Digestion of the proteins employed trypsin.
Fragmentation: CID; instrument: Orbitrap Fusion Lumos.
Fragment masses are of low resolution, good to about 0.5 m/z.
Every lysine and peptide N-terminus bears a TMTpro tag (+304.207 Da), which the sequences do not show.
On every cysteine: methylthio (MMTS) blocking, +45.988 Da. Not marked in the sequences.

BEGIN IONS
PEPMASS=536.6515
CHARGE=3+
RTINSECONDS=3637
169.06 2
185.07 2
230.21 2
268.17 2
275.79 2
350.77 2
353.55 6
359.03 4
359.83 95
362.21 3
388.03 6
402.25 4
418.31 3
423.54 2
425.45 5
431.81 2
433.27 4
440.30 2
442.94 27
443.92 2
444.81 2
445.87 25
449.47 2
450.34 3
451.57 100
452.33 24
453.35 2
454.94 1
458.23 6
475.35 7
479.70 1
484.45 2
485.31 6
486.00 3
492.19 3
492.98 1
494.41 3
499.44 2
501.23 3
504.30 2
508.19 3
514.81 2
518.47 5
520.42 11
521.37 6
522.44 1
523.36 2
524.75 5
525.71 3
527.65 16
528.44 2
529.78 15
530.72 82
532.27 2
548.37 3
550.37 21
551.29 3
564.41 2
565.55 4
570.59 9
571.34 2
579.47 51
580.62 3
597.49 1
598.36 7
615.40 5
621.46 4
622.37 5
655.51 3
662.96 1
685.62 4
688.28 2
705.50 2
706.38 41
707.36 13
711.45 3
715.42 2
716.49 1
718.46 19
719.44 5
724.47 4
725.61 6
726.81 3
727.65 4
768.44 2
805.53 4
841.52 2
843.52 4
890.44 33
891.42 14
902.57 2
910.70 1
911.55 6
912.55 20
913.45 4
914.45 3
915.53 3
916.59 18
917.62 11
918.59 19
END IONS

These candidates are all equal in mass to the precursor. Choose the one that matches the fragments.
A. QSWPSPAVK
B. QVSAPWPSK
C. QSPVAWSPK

A; QSWPSPAVK. Matched ions (b and y): 12 for A, 4 for B and 5 for C.

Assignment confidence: near certain
Explained peaks:
359.83	y4 2+
402.25	b4 2+
442.94	y6-H2O 2+
445.87	b5 2+
451.57	y6 2+
520.42	b2
529.78	b7 2+
530.72	p-H2O 3+
550.37	y2
551.29	y2 isotope
570.59	b8-H2O 2+
579.47	b8 2+
621.46	y3
706.38	b3
707.36	b3 isotope
718.46	y4
719.44	y4 isotope
805.53	y5
890.44	b5
891.42	b5 isotope
902.57	y6